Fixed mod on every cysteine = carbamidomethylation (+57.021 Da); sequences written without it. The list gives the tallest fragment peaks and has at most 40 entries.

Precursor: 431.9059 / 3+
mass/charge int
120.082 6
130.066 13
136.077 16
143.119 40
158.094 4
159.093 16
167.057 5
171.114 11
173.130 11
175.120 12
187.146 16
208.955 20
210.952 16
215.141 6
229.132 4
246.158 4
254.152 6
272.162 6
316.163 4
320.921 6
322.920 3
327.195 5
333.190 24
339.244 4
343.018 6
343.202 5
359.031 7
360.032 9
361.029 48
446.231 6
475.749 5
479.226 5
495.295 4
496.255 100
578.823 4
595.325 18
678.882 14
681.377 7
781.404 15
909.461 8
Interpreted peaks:
136.077	immonium Y
143.119	a2
158.094	y1-NH3
159.093	immonium W
171.114	b2
175.120	y1
187.146	internal LT-CO
215.141	internal LT
229.132	y2-NH3
246.158	y2
254.152	b3-H2O
272.162	b3
316.163	y3-NH3
333.190	y3
343.202	internal TLQ
446.231	y7-H2O^2
479.226	y4-NH3
495.295	b5-H2O
496.255	y4
595.325	y5
681.377	b6-H2O
781.404	y6
909.461	y7
Potential peptides:
#1 GLTLQWVYSAR (confidence 0.99)
Formula: C60H92N16O16
Precursor error: +6.3 ppm
Explained intensity: 65%
Protein: Transferrin receptor protein 2 (TFR2, Q9UP52)
Location: 668-678
Organism: Homo sapiens

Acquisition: The analysed material came from Homo sapiens. The protease here was trypsin. Fragmentation mode: HCD.